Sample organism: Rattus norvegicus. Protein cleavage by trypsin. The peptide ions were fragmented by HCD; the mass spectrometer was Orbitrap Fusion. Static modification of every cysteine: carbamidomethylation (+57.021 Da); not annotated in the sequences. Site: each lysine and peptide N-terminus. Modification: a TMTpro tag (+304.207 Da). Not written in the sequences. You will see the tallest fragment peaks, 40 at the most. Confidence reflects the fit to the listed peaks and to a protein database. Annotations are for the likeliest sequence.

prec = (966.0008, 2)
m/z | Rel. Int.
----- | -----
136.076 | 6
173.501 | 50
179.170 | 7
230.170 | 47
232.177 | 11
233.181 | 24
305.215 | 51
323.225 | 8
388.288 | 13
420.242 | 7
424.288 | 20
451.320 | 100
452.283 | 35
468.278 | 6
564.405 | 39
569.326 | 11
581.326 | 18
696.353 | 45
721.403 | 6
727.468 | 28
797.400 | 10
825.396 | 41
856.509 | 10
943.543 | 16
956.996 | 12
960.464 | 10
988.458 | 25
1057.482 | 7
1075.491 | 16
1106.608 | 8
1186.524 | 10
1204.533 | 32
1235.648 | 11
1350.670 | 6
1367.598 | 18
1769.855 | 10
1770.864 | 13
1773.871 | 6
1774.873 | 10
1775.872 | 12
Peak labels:
m/z 451.32: y1 +K
m/z 564.41: y2 +L
m/z 727.47: y3 +Y
m/z 856.51: y4 +E
m/z 943.54: y5 +S
m/z 1106.61: y6 +Y
m/z 1235.65: y7 +E
m/z 1350.67: y8 +D
m/z 452.28: b1 +F
m/z 581.33: b2 +E
m/z 696.35: b3 +D
m/z 825.40: b4 +E
m/z 988.46: b5 +Y
m/z 1075.49: b6 +S
m/z 1204.53: b7 +E
m/z 1367.60: b8 +Y
m/z 1057.48: b6-H2O
m/z 1186.52: b7-H2O
m/z 424.29: a1
m/z 797.40: a4
m/z 960.46: a5
m/z 957.00: prec-H2O²⁺
m/z 136.08: immonium Y
m/z 305.22: tag ion
Best hit: FEDEYSEYLK
Estimated confidence: almost certain, 99%
Mods: only the fixed ones
Elemental formula: C77[13C]14H133N13[15N]4O28
Calculated monoisotopic mass: 1929.9857 Da
Matched intensity: 70%
Cleavages seen: 9 of 9
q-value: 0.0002